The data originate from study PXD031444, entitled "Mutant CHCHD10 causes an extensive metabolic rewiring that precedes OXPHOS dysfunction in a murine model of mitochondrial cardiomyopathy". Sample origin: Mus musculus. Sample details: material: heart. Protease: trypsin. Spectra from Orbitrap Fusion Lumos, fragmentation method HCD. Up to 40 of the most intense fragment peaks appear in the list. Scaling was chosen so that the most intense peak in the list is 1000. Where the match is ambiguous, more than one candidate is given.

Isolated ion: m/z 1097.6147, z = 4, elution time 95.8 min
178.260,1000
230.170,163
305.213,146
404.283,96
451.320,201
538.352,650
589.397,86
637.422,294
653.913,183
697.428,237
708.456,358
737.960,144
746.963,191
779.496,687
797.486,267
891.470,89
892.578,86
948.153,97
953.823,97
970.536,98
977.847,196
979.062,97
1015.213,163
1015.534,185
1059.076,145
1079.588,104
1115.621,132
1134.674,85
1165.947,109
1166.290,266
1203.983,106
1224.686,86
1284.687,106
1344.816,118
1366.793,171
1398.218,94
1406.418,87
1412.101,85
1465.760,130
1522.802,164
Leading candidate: not identified
Measured neutral mass: 4386.430 Da